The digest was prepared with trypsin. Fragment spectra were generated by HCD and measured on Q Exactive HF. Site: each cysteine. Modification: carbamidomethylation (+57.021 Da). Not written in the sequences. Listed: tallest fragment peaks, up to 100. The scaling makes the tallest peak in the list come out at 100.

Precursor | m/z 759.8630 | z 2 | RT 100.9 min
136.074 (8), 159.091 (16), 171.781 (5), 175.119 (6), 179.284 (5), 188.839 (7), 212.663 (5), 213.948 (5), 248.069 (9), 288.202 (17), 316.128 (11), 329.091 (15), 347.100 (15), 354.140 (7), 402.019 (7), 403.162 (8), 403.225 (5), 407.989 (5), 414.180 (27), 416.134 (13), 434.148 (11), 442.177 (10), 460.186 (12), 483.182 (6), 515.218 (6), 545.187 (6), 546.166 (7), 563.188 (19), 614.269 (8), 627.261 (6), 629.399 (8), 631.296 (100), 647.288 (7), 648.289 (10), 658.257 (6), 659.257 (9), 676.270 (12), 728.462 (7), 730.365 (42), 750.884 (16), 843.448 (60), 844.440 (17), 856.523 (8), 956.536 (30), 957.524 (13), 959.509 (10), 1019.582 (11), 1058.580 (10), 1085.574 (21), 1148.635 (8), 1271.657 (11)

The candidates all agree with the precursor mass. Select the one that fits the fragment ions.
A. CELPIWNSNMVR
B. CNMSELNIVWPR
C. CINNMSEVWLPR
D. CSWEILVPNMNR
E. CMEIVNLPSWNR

Answer: D, CSWEILVPNMNR.

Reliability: 99%
Matched peaks: 631.296 y5+, 843.448 y7+, 730.365 y6+, 956.536 y8+, 1085.574 y9+, 563.188 b4+, 159.091 imm. W, 416.134 b3-H2O+, 676.270 b5+, 434.148 b3+, 316.128 WE internal, 1271.657 y10+, 248.069 b2+, 614.269 y5-NH3+, 403.162 SWE internal, 175.119 y1+